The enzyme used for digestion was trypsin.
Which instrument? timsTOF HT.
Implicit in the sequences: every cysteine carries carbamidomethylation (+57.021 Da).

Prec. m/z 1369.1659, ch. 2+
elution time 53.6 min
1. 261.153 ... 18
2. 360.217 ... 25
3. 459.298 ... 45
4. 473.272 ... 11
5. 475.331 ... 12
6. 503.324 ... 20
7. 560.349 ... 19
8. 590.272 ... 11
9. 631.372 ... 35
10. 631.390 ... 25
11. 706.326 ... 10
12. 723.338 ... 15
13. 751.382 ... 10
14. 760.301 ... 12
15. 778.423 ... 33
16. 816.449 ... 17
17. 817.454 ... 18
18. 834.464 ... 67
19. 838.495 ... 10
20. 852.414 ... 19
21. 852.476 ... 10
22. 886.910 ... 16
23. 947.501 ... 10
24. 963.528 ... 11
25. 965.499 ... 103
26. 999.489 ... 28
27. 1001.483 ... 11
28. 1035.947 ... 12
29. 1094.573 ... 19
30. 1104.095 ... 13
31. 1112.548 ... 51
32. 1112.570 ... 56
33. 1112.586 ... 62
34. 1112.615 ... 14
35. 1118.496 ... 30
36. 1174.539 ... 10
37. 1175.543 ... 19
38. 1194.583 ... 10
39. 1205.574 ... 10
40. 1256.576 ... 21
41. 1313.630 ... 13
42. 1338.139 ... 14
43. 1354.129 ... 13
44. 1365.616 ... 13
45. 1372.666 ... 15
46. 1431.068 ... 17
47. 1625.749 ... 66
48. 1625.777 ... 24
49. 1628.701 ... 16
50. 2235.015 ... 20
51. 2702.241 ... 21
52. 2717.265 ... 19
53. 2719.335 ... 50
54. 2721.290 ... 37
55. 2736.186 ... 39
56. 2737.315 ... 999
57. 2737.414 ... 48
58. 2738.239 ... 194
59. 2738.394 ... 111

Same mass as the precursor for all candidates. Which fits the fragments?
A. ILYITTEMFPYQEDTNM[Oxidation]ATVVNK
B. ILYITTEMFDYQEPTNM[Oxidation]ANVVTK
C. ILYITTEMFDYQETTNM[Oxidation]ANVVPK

Candidate A.

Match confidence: 0.99
Identified fragments: y_2 at 261.153; y_3 at 360.217; y_4 at 459.298; a_4 at 475.331; b_4 at 503.324; y_5 at 560.349; y_6 at 631.372; y_7 at 778.423; b_7-H2O at 816.449; b_7 at 834.464; y_15^2 at 886.910; b_8-H2O at 947.501; b_8 at 965.499; b_9-H2O at 1094.573; b_9 at 1112.570; y_20^2 at 1174.539; y_12 at 1365.616; b_11 at 1372.666; y_14 at 1625.749; y_19 at 2235.015; parent at 2737.315